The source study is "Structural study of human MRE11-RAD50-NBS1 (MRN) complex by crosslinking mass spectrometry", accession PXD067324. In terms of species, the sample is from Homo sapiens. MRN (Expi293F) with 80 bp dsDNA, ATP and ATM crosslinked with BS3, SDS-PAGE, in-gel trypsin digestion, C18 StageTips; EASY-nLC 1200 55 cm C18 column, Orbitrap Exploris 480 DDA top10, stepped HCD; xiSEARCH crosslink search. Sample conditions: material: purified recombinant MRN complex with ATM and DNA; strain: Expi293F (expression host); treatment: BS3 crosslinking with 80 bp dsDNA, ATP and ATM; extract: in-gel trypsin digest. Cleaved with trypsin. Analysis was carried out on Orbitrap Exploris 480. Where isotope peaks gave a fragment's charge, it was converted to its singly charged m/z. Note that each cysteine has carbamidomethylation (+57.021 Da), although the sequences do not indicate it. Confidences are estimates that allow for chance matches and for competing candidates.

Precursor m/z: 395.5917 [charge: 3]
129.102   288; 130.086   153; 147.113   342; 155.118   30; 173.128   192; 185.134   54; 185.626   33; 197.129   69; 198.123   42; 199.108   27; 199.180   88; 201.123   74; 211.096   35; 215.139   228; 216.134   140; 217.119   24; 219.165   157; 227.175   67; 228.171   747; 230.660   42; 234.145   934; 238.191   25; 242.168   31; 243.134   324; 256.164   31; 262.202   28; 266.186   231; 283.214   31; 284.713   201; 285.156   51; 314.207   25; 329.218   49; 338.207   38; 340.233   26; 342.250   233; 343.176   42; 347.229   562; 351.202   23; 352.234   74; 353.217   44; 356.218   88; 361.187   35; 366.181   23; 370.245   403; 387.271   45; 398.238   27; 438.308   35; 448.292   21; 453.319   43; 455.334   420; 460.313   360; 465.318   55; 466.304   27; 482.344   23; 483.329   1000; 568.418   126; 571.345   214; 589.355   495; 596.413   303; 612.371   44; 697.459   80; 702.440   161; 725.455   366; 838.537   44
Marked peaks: 129.102 (y1-H2O) | 130.086 (y1-NH3) | 147.113 (y1) | 173.128 (internal-IS-CO) | 185.626 (b3++) | 199.180 (internal-LL-CO) | 201.123 (internal-IS) | 215.139 (internal-LQ(+0.98)-CO) | 216.134 (y2-H2O) | 217.119 (y2-NH3) | 227.175 (internal-LL) | 230.660 (y4++) | 234.145 (y2) | 242.168 (b4++) | 243.134 (internal-LQ(+0.98)) | 314.207 (internal-LIS) | 329.218 (y3-H2O) | 342.250 (a3) | 347.229 (y3) | 352.234 (b3-H2O) | 353.217 (b3-NH3) | 356.218 (internal-LQ(+0.98)L) | 370.245 (b3) | 455.334 (a4) | 460.313 (y4) | 465.318 (b4-H2O) | 466.304 (b4-NH3) | 483.329 (b4) | 612.371 (b5) | 697.459 (a6) | 702.440 (y6) | 725.455 (b6) | 838.537 (b7)
Proposed peptides:
  IKQLQ(+0.98)LLISK (confidence 0.75)
Observed mass: 1183.753 Da